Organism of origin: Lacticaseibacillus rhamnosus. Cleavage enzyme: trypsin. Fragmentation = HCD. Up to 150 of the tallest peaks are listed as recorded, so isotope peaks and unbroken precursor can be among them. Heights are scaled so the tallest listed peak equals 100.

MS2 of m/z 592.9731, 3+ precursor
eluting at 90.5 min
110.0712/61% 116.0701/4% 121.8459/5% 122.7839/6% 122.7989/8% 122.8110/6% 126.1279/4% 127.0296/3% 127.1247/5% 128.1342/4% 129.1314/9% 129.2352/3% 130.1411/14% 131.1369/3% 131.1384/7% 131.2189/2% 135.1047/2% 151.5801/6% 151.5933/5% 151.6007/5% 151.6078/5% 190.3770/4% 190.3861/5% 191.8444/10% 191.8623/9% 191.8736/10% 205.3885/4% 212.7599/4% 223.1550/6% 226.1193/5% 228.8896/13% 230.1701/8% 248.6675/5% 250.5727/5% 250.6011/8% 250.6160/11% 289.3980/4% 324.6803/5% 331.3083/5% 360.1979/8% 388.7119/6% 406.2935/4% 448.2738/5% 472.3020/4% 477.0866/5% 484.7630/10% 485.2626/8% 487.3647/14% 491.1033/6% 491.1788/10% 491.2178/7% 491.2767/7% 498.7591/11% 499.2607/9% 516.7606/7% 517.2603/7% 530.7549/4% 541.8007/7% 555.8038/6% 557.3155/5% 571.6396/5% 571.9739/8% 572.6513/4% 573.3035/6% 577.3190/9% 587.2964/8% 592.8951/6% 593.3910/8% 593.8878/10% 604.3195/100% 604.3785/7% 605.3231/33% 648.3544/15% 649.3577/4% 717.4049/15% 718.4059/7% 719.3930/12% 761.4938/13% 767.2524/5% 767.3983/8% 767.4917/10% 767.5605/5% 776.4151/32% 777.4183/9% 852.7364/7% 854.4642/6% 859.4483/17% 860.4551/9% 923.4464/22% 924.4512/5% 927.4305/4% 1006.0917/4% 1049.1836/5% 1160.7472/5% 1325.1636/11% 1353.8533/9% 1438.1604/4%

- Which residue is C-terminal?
  R, arginine.

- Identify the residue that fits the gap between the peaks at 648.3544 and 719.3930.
  The two peaks differ by 71.0386; this matches alanine (A), residue mass 71.0371.

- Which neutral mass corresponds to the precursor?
  Take the m/z, subtract 1.00728, multiply what remains by 3, and you get 1775.897 Da.

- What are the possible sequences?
  [TMT6plex]-AFEAAGM[Oxidation]HLPQFGR
Est. probability: 99%
Not ruled out: nothing close

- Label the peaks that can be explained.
  110.0712,imm H
126.1279,tag reporter
127.1247,tag reporter
128.1342,tag reporter
129.1314,tag reporter
130.1411,tag reporter
131.1369,tag reporter
131.1384,tag reporter
230.1701,intact tag
448.2738,b2
530.7549,b8++
571.6396,prec-CH4SO+++
571.9739,prec-CH4SO+++ 13C
577.3190,b3
587.2964,b9++
604.3195,y5
605.3231,y5 13C
648.3544,b4
649.3577,b4 13C
717.4049,y6
718.4059,y6 13C
719.3930,b5
776.4151,b6
777.4183,b6 13C
854.4642,y7
859.4483,b7-CH4SO
860.4551,b7-CH4SO 13C
923.4464,b7
924.4512,b7 13C

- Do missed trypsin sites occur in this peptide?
  No missed cleavages.

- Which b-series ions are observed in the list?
  b2, b3, b4, b5, b6, b7, b8 and b9.